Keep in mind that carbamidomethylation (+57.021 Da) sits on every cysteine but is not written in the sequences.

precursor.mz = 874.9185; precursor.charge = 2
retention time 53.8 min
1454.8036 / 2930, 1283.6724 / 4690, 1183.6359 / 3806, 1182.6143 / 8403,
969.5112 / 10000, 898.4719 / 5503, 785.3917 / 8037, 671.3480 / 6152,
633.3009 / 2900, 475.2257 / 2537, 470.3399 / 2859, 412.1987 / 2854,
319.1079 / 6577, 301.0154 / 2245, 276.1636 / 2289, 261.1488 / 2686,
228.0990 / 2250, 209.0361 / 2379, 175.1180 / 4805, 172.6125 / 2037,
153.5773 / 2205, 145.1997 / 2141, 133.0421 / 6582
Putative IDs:
1) TGCFTGGVAINPVNGER (confidence 99%)
PTMs: only the fixed ones
Molecular formula: C73H117N23O25S
Monoisotopic mass: 1747.8312 Da
Share of listed intensity explained: 65%
Backbone bonds with an ion: 9 of 16
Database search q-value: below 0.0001
Species: Nitrospira moscoviensis
Neutral mass: 1747.822 Da
What each peak is: 133.04 immonium C(cam), 175.12 y1+, 319.11 b3+, 475.23 y4+, 671.35 y6+, 785.39 y7+, 898.47 y8+, 969.51 y9+, 1182.61 y12+, 1283.67 y13+

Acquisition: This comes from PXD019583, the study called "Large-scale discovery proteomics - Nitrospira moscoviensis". Source organism: Nitrospira moscoviensis. Conditions of this sample: run type: fraction series; strain: M-1; genome: NZ_CP011801.1; material: cells; medium: NOB mineral salts medium with nitrite; setting: membrane bioreactor, steady state; extract: soluble protein fraction, high pH reversed-phase fractionated; fraction: high pH fraction 8. The peptides come from proteins digested with trypsin. The measurements were made on Q Exactive.